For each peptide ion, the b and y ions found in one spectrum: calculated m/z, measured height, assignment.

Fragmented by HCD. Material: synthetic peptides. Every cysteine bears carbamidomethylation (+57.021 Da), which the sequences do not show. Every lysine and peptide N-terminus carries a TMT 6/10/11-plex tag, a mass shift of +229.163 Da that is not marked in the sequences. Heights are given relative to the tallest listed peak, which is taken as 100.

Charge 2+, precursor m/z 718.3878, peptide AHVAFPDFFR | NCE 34
175.119 36 y1
301.207 47 b1
322.187 5 y2
378.224 7 b5++
438.266 59 b2
469.256 100 y3
484.264 13 b7++
537.335 44 b3
557.798 7 b8++
568.288 9 y9++
608.372 37 b4
681.336 18 y5
755.440 37 b5
828.404 16 y6
899.441 44 y7
967.520 36 b7
998.509 26 y8
1114.588 6 b8
1135.568 30 y9
1261.657 4 b9

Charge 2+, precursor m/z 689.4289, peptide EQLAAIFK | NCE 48
359.213 88 b1
376.276 33 y1
487.271 100 b2
523.344 36 y2
600.355 50 b3
636.428 13 y3
671.393 65 b4
707.465 14 y4
742.430 48 b5
778.502 9 y5
855.514 7 b6
891.586 4 y6

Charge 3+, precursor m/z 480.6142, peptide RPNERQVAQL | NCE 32
132.102 79 y1
193.639 21 b1++
260.160 15 y2
363.708 21 b4++
386.271 9 b1
441.759 45 b5++
505.788 18 b6++
555.323 30 b7++
590.841 100 b8++
654.870 88 b9++
714.426 15 y6
1054.564 12 y9

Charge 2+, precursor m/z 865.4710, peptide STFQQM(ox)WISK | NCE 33
317.202 32 b1
376.276 53 y1
418.250 35 b2
463.308 100 y2
565.318 34 b3
576.392 39 y3
693.377 44 b4
707.374 1 y9++
762.471 42 y4
821.435 49 b5
909.507 8 y5
968.471 14 b6
1037.565 15 y6
1154.550 9 b7
1165.624 5 y7
1267.634 8 b8
1312.692 2 y8
1354.666 3 b9
1413.740 2 y9

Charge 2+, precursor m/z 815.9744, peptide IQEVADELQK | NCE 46
343.254 100 b1
376.276 45 y1
471.313 87 b2
504.334 25 y2
600.355 98 b3
617.418 13 y3
699.424 25 b4
746.461 9 y4
770.461 11 b5
861.488 3 y5
885.488 42 b6
932.525 4 y6
1014.531 11 b7

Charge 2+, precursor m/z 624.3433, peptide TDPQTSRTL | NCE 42
132.102 2 y1
233.150 5 y2
331.218 8 b1
389.251 2 y3
446.245 97 b2
476.283 2 y4
508.272 5 b7++
543.298 2 b3
558.796 2 b8++
577.330 3 y5
671.356 13 b4
772.404 4 b5
802.442 100 y7
859.436 3 b6

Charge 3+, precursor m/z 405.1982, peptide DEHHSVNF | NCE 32
166.086 24 y1
306.153 3 b3++
345.197 17 b1
374.682 35 b4++
418.198 70 b5++
467.733 7 b6++
474.240 25 b2
524.754 13 b7++
611.299 100 b3
748.358 4 b4

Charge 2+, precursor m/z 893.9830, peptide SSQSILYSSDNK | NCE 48
317.202 45 b1
376.276 14 y1
404.234 37 b2
490.319 39 y2
532.293 72 b3
605.346 4 y3
619.325 100 b4
692.378 5 y4
732.409 28 b5
779.410 8 y5
845.493 13 b6
942.473 4 y6

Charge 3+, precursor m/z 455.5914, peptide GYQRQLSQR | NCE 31
175.119 75 y1
303.178 13 y2
316.180 9 y5++
367.711 85 b4++
390.210 71 y3
431.740 32 b5++
450.255 100 b2
488.282 40 b6++
503.294 59 y4
531.798 61 b7++
578.314 28 b3
595.828 80 b8++
631.352 49 y5

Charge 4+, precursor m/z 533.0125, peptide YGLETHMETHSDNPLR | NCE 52
175.119 87 y1
193.132 2 y3++
288.203 11 y2
385.256 32 y3
393.234 43 b1
419.712 1 y7++
450.255 100 b2
465.748 7 b6++
499.299 43 y4
563.339 52 b3
614.326 8 y5
692.382 59 b4
701.358 16 y6
793.429 34 b5
838.417 3 y7
930.488 2 b6
939.464 2 y8